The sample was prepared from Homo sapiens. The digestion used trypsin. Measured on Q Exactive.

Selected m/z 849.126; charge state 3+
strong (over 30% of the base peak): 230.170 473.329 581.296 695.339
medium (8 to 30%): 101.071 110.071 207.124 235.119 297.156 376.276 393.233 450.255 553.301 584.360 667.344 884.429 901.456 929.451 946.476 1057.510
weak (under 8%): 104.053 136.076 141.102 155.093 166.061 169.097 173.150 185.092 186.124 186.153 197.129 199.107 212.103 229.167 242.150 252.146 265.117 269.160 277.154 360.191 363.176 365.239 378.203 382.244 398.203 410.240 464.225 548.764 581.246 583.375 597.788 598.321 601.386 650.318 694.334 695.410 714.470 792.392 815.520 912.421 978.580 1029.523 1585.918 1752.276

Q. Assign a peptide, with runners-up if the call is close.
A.
  (tmt)-YGMNPHQTPAQLYTLQPK(tmt) (very high, 99%)

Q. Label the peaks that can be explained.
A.
376.28: y1
473.33: y2
601.39: y3
714.47: y4
815.52: y5
978.58: y6
393.23: b1
450.26: b2
581.30: b3
695.34: b4
792.39: b5
929.45: b6
1057.51: b7
583.38: y3-H2O
584.36: y3-NH3
912.42: b6-NH3
365.24: a1
553.30: a3
667.34: a4
901.46: a6
141.10: int PA-CO
169.10: int PA
199.11: int TP
207.12: int PH-CO
212.10: int NP
235.12: int PH
242.15: int QL
265.12: int YT
277.15: int LY
297.16: int PAQ
360.19: int LYT-H2O
363.18: int PHQ
378.20: int LYT
398.20: int QTPA
410.24: int PAQL
464.23: int PHQT
101.07: imm Q
104.05: imm M
110.07: imm H
136.08: imm Y
230.17: cleaved tag

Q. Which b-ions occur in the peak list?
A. b1, b2, b3, b4, b5, b6 and b7.